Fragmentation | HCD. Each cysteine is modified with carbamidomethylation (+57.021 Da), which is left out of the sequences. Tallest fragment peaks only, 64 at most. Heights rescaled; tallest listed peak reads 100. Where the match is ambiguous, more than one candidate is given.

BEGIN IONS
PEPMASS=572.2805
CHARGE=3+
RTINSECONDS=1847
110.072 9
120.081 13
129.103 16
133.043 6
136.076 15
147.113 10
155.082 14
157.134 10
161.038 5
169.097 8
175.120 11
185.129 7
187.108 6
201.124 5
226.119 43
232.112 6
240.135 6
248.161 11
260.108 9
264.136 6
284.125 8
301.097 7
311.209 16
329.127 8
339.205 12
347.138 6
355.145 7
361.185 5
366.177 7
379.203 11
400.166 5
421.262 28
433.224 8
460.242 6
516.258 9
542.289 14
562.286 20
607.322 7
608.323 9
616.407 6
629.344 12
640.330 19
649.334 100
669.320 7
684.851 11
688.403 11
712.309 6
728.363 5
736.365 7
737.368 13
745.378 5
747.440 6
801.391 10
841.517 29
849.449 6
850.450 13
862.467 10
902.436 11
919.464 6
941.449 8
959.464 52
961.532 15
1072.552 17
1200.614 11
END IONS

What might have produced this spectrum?
CVSAPGALGTGDLHMTK
Estimated confidence: 99%

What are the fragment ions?
y13++: 649.33
y9: 959.46
internal-APG: 226.12
y13-H2O++: 640.33
y10: 1072.55
y1-H2O: 129.10
internal-PG: 155.08
internal-PGAL: 339.21
y5: 629.34
y12: 1200.61
y14++: 684.85
y2: 248.16
y8: 902.44
y3: 379.20
y7: 801.39
y1: 147.11
internal-AL-CO: 157.13
y4: 516.26
b2: 260.11
imm(H): 110.07
internal-AP: 169.10
y9-H2O: 941.45
b3-H2O: 329.13
internal-DLH: 366.18
internal-AL: 185.13
a1: 133.04
b3: 347.14
internal-VS: 187.11
a2: 232.11
b4-H2O: 400.17
y15++: 728.36
y3-H2O: 361.19

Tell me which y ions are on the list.
y1, y2, y3, y4, y5, y7, y8, y9, y10, y12, y13, y14 and y15.